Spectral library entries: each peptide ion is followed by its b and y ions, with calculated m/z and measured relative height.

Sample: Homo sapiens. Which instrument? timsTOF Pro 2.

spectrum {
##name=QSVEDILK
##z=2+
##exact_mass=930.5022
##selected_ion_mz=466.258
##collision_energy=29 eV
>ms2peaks
260.197; 375 (y2) / 315.166; 101 (b3) / 373.281; 415 (y3)
444.209; 190 (b4) / 488.308; 544 (y4) / 559.236; 105 (b5)
617.350; 1000 (y5) / 672.320; 93 (b6) / 716.419; 48 (y6)
803.451; 306 (y7)
}

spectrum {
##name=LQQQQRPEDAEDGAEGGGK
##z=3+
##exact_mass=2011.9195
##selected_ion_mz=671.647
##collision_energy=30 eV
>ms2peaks
242.150; 165 (b2) / 318.177; 104 (y4) / 370.208; 301 (b3)
391.717; 269 (b6++) / 445.696; 79 (y10++) / 447.220; 129 (y5)
498.267; 79 (b4) / 504.765; 172 (b8++) / 518.257; 75 (y6)
562.278; 147 (b9++) / 575.278; 151 (y7) / 597.797; 151 (b10++)
616.257; 147 (y13++) / 626.326; 204 (b5) / 662.318; 229 (b11++)
690.305; 186 (y8) / 694.308; 333 (y14++) / 719.831; 86 (b12++)
758.337; 247 (y15++) / 782.427; 72 (b6) / 783.861; 143 (b14++)
819.348; 147 (y9) / 822.366; 527 (y16++) / 886.396; 1000 (y17++)
890.385; 158 (y10) / 933.914; 104 (b18++) / 950.425; 211 (y18++)
1005.412; 229 (y11) / 1008.522; 97 (b8) / 1134.455; 90 (y12)
1231.507; 39 (y13)
}

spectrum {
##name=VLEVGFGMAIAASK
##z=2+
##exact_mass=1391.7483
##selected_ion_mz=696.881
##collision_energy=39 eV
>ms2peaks
213.160; 727 (b2) / 234.145; 377 (y2) / 305.182; 701 (y3)
342.202; 857 (b3) / 376.219; 143 (y4) / 441.271; 662 (b4)
489.303; 584 (y5) / 498.292; 532 (b5) / 560.340; 1000 (y6)
645.361; 143 (b6) / 691.381; 520 (y7) / 702.382; 130 (b7)
748.402; 727 (y8) / 833.423; 130 (b8) / 895.471; 455 (y9)
952.492; 922 (y10) / 1051.560; 455 (y11) / 1180.603; 896 (y12)
}

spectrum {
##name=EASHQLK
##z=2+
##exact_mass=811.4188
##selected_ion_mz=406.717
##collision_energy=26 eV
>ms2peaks
260.197; 212 (y2) / 388.255; 121 (y3) / 425.178; 263 (b4)
525.314; 1000 (y4) / 553.237; 101 (b5) / 612.346; 889 (y5)
666.321; 212 (b6) / 683.383; 424 (y6)
}

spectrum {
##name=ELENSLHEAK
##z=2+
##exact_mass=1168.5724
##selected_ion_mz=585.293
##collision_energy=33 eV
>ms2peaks
347.193; 362 (y3) / 372.177; 396 (b3) / 484.251; 517 (y4)
486.219; 569 (b4) / 573.251; 224 (b5) / 597.336; 362 (y5)
684.367; 1000 (y6) / 686.336; 414 (b6) / 798.410; 638 (y7)
927.453; 811 (y8) / 1040.537; 604 (y9)
}

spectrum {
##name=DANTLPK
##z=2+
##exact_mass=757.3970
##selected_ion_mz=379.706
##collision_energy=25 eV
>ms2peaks
244.166; 764 (y2) / 301.114; 505 (b3) / 357.250; 1000 (y3)
402.162; 645 (b4) / 458.297; 290 (y4) / 572.340; 656 (y5)
643.377; 527 (y6)
}

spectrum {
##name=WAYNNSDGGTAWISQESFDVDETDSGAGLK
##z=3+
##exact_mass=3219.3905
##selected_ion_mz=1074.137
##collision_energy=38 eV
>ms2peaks
317.218; 521 (y3) / 388.255; 615 (y4) / 421.187; 292 (b3)
445.277; 375 (y5) / 532.309; 385 (y6) / 535.230; 208 (b4)
546.264; 312 (y11++) / 603.778; 750 (y12++) / 647.336; 219 (y7)
649.273; 656 (b5) / 677.312; 292 (y13++) / 720.828; 1000 (y14++)
736.305; 312 (b6) / 748.384; 521 (y8) / 785.349; 490 (y15++)
849.379; 646 (y16++) / 851.332; 229 (b7) / 877.426; 396 (y9)
892.895; 948 (y17++) / 908.353; 260 (b8) / 949.437; 240 (y18++)
992.453; 240 (y10) / 1042.476; 469 (y19++) / 1066.422; 469 (b10)
1077.995; 229 (y20++) / 1091.521; 490 (y11) / 1137.460; 427 (b11)
1206.548; 500 (y12) / 1323.539; 219 (b12) / 1353.617; 125 (y13)
1436.623; 115 (b13)
}

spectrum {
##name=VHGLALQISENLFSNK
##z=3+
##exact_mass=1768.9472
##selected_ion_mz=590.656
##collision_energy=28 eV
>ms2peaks
261.156; 176 (y2) / 294.156; 182 (b3) / 296.184; 487 (b6++)
348.188; 189 (y3) / 360.214; 406 (b7++) / 407.240; 142 (b4)
416.756; 399 (b8++) / 426.217; 149 (y7++) / 460.272; 257 (b9++)
469.733; 459 (y8++) / 478.277; 764 (b5) / 495.256; 683 (y4)
526.275; 426 (y9++) / 581.814; 358 (b11++) / 591.361; 615 (b6)
608.340; 155 (y5) / 638.356; 182 (b12++) / 719.420; 1000 (b7)
722.383; 676 (y6) / 832.504; 176 (b8) / 851.426; 507 (y7)
919.536; 135 (b9) / 938.458; 635 (y8) / 1048.579; 250 (b10)
1051.542; 81 (y9) / 1162.621; 284 (b11)
}

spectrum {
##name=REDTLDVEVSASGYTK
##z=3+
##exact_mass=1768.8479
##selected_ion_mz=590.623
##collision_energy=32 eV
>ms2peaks
248.160; 496 (y2) / 401.178; 256 (b3) / 406.711; 465 (y8++)
411.224; 341 (y3) / 415.206; 287 (b7++) / 468.245; 915 (y4)
479.727; 372 (b8++) / 502.226; 388 (b4) / 529.262; 341 (b9++)
555.277; 233 (y5) / 572.778; 380 (b10++) / 608.296; 380 (b11++)
615.310; 644 (b5) / 626.314; 388 (y6) / 713.346; 504 (y7)
730.337; 1000 (b6) / 812.378; 256 (b15++) / 812.415; 372 (y8)
829.405; 535 (b7) / 941.457; 194 (y9) / 958.448; 318 (b8)
}

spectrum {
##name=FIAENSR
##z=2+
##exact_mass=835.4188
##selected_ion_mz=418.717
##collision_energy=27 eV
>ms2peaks
261.160; 58 (b2) / 262.151; 45 (y2) / 332.197; 6 (b3)
376.194; 57 (y3) / 505.237; 103 (y4) / 576.274; 1000 (y5)
689.358; 134 (y6)
}